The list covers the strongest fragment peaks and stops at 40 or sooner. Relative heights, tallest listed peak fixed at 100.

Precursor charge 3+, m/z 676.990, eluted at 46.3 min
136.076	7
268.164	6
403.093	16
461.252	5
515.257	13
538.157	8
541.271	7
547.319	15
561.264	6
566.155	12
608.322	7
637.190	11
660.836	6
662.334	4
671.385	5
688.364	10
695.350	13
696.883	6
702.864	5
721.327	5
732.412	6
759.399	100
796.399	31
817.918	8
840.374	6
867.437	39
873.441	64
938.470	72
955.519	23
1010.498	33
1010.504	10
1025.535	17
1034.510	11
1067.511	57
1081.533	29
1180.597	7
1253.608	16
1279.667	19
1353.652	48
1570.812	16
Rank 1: C[Pyro-carbamidomethyl]SGDYAIVVAHNPDTGITR [35%] / other [65%]
Precursor neutral mass: 2027.948 Da
Fragment matches: {"136.076": "imm(Y)", "403.093": "b(4)", "538.157": "a(5)", "541.271": "y(10)²⁺", "547.319": "y(5)", "566.155": "b(5)", "637.190": "b(6)", "662.334": "y(6)", "688.364": "y(13)-NH3²⁺", "696.883": "y(13)²⁺", "732.412": "y(14)²⁺", "759.399": "y(7)", "873.441": "y(8)", "1010.504": "y(9)", "1081.533": "y(10)", "1180.597": "y(11)", "1279.667": "y(12)"}

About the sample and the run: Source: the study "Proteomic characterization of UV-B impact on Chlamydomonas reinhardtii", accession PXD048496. Organism(s): Chlamydomonas reinhardtii. Conditions of this sample: material: cells, membrane-enriched pellet; treatment: control (UV-B blocked); time: 16 h; medium: High Salt Medium. Proteolysis: trypsin. Spectrometer: Q Exactive HF.